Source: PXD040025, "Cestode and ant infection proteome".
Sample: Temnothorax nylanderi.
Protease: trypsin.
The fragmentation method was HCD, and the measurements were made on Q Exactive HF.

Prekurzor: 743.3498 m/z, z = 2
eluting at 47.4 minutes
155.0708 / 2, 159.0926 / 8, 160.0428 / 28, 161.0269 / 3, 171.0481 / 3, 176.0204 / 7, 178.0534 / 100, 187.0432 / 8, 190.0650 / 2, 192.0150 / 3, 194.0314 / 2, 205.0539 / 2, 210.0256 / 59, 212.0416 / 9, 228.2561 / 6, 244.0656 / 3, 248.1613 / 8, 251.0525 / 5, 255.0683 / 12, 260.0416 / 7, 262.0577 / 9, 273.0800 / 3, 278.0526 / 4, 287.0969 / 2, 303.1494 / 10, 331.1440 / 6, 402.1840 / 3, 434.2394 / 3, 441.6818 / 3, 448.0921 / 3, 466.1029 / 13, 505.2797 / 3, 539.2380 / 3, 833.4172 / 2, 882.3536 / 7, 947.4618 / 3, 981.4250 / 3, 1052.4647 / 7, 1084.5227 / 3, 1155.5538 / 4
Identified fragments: 248.16 [y2], 434.24 [y3], 505.28 [y4], 833.42 [y8], 947.46 [y9], 1084.52 [y10], 1155.55 [y11], 331.14 [b2], 402.18 [b3], 539.24 [b4], 882.35 [b8], 441.68 [b8(2+)], 981.43 [b9], 1052.46 [b10], 190.07 [a1], 303.15 [a2], 159.09 [imm(W)]
Leading candidate: [+57.0215]-C[+57.0215]LAHNGGDVAWTK
Est. probability: 70%
Neutral mass: 1484.685 Da